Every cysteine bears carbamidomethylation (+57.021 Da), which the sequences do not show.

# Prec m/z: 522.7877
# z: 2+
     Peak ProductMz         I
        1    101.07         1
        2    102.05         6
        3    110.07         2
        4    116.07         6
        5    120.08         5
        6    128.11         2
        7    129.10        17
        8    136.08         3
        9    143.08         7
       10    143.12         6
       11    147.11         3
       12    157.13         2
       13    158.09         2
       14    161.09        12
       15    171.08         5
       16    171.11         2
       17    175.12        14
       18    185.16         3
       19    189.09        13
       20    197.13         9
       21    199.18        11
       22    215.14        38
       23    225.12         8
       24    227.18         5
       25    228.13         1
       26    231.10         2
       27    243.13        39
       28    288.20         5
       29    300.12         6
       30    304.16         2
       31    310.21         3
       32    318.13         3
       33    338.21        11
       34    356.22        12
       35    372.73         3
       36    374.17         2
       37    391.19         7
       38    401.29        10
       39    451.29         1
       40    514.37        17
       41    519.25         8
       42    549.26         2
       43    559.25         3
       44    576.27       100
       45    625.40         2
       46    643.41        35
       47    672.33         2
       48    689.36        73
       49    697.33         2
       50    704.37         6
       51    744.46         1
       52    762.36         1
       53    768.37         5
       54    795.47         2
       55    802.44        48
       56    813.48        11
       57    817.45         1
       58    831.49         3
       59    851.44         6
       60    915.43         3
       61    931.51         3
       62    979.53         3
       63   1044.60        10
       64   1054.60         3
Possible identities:
1. ELLLGQSER	99%
PTMs: none; Molecular formula: C44H77N13O16; Monoisotopic mass: 1043.5611 Da; Bond coverage: 7 of 8; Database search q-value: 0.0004; Observed mass: 1043.561 Da; Residues whose order the peaks leave open: E1-L2
Fragment annotation: 576.27 y5 | 689.36 y6 | 802.44 y7 | 243.13 b2 | 215.14 a2 | 175.12 y1 | 356.22 b3 | 338.21 b3-H2O | 199.18 LL-CO internal | 519.25 y4 | 225.12 b2-H2O | 391.19 y3 | 102.05 a1 | 143.12 LG-CO internal | 227.18 LL internal | 559.25 y5-NH3 | 171.11 LG internal | 672.33 y6-NH3 | 304.16 y2 | 158.09 y1-NH3 | 374.17 y3-NH3 | 101.07 imm(Q) | 451.29 b4-H2O

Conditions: Source species: Nicotiana benthamiana. Experimental condition: material: leaf nuclear fractions and isolated Cajal bodies; extract: fluorescence-activated sorted nuclei and particles, crosslink reversed; method: label-free, Orbitrap Exploris 480, top20 HCD; pooled peak list. The digestion used trypsin. Multiply charged fragments may be listed at their singly charged m/z, since the data were charge-deconvoluted.